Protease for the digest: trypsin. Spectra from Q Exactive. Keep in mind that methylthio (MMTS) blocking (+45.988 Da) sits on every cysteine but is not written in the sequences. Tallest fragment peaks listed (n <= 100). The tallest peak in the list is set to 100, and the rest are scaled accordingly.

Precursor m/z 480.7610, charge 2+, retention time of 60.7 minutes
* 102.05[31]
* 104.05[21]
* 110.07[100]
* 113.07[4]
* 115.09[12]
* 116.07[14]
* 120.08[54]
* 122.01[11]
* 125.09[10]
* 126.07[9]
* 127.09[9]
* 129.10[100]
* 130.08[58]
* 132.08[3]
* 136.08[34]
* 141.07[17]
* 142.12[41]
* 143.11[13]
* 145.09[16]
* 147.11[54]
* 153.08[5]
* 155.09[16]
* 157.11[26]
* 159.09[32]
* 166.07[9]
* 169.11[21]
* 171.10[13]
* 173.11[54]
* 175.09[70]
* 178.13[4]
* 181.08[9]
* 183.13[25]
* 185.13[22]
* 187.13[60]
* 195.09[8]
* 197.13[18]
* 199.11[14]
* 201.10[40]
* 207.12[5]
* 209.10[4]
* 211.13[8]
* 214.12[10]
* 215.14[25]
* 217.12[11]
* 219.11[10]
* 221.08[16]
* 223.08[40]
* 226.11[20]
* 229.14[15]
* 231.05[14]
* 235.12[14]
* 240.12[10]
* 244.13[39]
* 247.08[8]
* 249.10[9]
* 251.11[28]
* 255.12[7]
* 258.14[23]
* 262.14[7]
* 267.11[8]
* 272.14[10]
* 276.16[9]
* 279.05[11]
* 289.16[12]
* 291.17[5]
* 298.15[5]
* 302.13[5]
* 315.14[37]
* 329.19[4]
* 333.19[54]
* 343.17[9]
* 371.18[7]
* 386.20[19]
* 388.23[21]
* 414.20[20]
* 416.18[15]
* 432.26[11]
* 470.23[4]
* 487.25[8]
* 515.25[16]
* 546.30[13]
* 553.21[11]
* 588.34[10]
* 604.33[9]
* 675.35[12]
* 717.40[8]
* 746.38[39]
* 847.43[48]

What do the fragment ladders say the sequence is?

The precursor sits at m/z 480.7610 with charge 2+, so the neutral mass is 959.507 Da.

y ions in order from the C-terminus, measured from water plus a proton (19.018):
y1 147.11: +128.09 = K
y2 333.19: +186.08 = W
y3 432.26: +99.07 = V
y4 546.30: +114.04 = N
y5 675.35: +129.05 = E
y6 746.38: +71.03 = A
y7 847.43: +101.05 = T
Step from the final y ion to the whole peptide (MH+): 113.08 = L/I

Sequence matched: ITAENVWK (theoretical mass 959.508 Da). The masses do not tell L from I, so that choice is not read from the ladders.

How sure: 0.99
Matched peaks: 147.11 y1; 159.09 W immonium; 197.13 b2-H2O; 215.14 b2; 333.19 y2; 432.26 y3; 546.30 y4; 675.35 y5; 746.38 y6; 847.43 y7